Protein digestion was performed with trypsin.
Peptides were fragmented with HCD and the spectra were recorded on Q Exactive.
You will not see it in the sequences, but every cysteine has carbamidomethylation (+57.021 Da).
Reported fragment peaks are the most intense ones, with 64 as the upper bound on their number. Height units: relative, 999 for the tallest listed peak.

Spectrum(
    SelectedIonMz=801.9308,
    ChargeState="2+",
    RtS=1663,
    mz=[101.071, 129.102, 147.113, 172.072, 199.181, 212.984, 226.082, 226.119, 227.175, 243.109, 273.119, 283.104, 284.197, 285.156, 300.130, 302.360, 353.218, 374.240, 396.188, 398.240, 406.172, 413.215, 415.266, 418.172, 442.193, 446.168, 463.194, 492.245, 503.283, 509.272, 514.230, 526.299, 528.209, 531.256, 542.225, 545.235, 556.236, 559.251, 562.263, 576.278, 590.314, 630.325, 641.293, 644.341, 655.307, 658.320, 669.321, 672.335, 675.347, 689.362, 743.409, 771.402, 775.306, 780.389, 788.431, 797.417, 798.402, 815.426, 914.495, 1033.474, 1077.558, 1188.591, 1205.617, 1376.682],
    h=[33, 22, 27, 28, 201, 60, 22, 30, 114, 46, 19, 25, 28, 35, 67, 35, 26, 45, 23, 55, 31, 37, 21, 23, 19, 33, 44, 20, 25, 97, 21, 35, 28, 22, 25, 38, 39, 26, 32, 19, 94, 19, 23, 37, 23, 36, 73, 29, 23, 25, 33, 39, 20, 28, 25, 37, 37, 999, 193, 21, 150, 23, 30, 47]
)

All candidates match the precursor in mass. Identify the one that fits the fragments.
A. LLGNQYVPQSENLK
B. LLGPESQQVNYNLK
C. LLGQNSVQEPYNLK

A

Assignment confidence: confident
Explained peaks:
| m/z | ion |
|---|---|
| 101.07 | immonium Q |
| 129.10 | y1-H2O |
| 147.11 | y1 |
| 172.07 | int. GN |
| 199.18 | a2 |
| 226.12 | int. PQ |
| 227.18 | b2 |
| 243.11 | int. NQ |
| 284.20 | b3 |
| 285.16 | int. LGN |
| 300.13 | int. GNQ |
| 374.24 | y3 |
| 398.24 | b4 |
| 406.17 | int. NQY |
| 413.22 | int. LGNQ |
| 442.19 | int. PQSE |
| 463.19 | int. GNQY |
| 503.28 | y4 |
| 509.27 | b5-NH3 |
| 526.30 | b5 |
| 556.24 | int. PQSEN |
| 590.31 | y5 |
| 669.32 | int. PQSENL |
| 672.34 | b6-NH3 |
| 689.36 | b6 |
| 771.40 | b7-NH3 |
| 788.43 | b7 |
| 797.42 | y7-H2O |
| 798.40 | y7-NH3 |
| 815.43 | y7 |
| 914.50 | y8 |
| 1077.56 | y9 |
| 1188.59 | y10-NH3 |
| 1205.62 | y10 |
| 1376.68 | y12 |